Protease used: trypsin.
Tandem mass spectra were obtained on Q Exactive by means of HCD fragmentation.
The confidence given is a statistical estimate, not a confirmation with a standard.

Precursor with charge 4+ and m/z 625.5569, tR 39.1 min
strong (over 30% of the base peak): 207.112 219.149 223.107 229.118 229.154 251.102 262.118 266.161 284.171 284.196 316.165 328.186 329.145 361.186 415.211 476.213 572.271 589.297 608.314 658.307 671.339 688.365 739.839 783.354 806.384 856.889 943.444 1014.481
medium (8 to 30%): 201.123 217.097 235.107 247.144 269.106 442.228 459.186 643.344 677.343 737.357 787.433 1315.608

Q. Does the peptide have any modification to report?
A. No modifications to list.

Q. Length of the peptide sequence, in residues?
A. Its length is 21 residues.

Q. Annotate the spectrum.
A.
284.171	y2
415.211	y3
677.343	y5
806.384	y6
943.444	y7
1014.481	y8
1315.608	y11
658.307	y11++
739.839	y12++
783.354	y13++
856.889	y14++
262.118	b2
361.186	b3
476.213	b4
589.297	b5
688.365	b6
787.433	b7
266.161	y2-H2O
459.186	b4-NH3
572.271	b5-NH3
671.339	b6-NH3
201.123	int DL-CO
207.112	int FS-CO
217.097	int FS-H2O
219.149	int VF-CO
223.107	int SY-CO
229.118	int DL
235.107	int FS
247.144	int VF
251.102	int SY
269.106	int MH
328.186	int VDL
329.145	int NVD
442.228	int NVDL

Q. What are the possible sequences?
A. FNVDLVVFSYSDVAHEYVMHK
Assignment confidence: 99%

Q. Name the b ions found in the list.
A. b2, b3, b4, b5, b6 and b7.